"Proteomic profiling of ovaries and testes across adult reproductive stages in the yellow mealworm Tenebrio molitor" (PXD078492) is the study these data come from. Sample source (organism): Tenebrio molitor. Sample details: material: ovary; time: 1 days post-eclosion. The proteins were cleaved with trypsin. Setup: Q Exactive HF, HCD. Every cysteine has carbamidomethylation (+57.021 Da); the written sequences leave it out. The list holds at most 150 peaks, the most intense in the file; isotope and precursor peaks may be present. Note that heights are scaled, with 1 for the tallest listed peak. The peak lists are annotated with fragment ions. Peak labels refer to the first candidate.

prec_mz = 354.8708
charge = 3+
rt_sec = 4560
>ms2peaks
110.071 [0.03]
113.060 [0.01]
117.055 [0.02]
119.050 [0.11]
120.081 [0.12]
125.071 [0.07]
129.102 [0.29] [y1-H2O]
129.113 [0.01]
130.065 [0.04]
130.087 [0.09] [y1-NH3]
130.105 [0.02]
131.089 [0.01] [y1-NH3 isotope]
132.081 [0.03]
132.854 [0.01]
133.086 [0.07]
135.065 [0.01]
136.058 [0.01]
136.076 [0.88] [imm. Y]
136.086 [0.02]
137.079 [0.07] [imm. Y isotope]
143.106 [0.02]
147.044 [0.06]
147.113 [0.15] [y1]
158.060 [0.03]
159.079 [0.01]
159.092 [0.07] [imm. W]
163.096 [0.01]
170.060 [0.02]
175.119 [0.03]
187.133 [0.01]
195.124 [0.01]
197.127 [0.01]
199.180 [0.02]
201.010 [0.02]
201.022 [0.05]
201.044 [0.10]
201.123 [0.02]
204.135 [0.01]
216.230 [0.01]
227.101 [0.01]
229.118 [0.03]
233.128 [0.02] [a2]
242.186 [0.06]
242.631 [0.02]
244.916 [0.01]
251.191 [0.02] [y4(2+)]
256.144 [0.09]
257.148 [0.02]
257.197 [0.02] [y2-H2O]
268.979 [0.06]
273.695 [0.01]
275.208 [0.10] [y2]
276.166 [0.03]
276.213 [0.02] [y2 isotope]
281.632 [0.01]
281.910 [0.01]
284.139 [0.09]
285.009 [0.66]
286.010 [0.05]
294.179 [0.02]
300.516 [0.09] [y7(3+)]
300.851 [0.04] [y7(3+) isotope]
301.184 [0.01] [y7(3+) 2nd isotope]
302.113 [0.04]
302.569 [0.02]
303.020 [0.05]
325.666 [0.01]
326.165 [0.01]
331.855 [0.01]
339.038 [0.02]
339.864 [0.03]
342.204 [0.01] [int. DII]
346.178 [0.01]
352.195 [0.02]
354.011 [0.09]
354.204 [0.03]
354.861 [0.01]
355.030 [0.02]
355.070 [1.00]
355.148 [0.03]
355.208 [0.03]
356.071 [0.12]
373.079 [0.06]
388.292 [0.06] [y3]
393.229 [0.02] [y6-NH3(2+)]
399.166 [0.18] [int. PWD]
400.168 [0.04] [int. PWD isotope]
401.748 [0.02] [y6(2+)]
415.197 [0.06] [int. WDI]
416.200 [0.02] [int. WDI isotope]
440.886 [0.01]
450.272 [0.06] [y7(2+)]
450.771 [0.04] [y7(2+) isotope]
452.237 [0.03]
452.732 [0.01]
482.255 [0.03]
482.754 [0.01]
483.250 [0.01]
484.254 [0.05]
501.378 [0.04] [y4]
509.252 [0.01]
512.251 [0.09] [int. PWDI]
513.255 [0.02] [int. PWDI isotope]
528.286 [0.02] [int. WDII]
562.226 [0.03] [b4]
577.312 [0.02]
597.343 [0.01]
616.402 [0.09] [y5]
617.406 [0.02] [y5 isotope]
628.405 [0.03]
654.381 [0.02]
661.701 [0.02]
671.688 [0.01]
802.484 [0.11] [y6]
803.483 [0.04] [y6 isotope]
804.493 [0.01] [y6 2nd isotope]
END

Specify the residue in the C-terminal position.
Lysine (K).

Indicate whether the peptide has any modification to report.
None.

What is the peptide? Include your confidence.
YPWDIIKK, high, 99%